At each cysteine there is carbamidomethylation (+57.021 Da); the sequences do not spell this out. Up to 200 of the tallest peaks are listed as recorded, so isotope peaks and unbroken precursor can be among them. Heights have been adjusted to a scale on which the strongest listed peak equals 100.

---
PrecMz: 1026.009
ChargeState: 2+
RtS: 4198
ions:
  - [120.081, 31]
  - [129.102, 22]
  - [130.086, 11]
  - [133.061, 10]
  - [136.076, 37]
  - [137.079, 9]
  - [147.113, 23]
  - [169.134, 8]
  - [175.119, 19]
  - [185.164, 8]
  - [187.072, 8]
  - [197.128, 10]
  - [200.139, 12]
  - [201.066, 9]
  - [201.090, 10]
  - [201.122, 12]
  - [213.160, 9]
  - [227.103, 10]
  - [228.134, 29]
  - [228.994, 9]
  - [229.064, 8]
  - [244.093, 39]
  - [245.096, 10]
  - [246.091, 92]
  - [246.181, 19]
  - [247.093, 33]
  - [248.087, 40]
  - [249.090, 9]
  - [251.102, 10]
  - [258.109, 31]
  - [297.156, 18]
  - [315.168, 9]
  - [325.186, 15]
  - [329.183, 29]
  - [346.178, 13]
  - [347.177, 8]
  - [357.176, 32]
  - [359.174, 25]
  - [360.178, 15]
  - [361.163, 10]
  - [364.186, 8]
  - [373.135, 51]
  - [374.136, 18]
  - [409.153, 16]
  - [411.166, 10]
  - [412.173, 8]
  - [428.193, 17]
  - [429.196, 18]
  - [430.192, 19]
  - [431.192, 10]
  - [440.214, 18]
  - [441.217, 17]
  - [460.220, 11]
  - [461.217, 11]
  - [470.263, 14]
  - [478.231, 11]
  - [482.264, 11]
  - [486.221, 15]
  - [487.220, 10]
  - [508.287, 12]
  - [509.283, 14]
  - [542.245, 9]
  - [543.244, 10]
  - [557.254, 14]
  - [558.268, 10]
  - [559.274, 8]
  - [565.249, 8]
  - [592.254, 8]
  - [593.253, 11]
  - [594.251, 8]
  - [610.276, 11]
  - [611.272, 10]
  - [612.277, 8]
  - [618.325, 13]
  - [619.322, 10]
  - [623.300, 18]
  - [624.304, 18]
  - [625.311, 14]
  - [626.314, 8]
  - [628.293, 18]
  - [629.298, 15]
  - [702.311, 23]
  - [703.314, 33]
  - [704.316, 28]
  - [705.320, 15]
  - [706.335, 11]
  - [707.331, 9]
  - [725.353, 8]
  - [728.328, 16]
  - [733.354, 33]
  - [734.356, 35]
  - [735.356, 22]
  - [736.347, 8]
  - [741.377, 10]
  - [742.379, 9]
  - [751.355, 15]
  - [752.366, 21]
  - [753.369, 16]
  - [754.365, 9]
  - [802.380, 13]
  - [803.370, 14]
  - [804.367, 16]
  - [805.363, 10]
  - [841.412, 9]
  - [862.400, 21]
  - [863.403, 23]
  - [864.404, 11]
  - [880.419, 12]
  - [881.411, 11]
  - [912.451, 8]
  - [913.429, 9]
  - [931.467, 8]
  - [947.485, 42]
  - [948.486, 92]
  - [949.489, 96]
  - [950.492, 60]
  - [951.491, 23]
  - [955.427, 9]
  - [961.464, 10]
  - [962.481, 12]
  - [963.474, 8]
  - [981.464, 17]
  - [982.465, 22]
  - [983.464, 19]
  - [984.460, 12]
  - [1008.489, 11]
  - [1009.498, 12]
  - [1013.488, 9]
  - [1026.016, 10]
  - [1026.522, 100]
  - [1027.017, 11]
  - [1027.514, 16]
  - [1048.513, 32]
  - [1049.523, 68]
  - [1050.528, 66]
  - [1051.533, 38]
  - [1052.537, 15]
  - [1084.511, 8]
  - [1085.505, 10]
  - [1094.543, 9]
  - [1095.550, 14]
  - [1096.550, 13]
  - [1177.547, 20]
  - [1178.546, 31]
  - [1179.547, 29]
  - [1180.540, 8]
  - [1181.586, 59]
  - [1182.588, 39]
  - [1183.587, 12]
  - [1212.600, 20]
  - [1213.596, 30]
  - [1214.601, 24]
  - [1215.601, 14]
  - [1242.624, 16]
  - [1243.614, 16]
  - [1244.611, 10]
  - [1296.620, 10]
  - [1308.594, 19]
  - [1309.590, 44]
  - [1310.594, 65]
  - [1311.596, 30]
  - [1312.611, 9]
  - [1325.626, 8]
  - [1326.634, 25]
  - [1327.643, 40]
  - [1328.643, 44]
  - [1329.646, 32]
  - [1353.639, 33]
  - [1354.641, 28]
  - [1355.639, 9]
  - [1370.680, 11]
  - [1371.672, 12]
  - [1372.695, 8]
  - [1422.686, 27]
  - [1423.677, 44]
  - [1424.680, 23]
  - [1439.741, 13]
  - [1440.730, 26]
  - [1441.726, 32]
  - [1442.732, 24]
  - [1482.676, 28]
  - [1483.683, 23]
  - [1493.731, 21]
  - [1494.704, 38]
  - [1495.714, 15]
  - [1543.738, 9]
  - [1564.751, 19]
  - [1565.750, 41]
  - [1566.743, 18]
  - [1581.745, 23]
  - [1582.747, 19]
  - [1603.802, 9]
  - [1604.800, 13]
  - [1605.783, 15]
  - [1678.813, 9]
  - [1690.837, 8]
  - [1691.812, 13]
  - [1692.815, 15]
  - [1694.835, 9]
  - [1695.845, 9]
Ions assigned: none
Best hit: unassigned

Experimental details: Sample details: organism: Metallosphaera javensis; material: whole cells; treatment: none (host monoculture). Proteolysis was carried out with trypsin. Data were collected with HCD fragmentation on Orbitrap Exploris 480.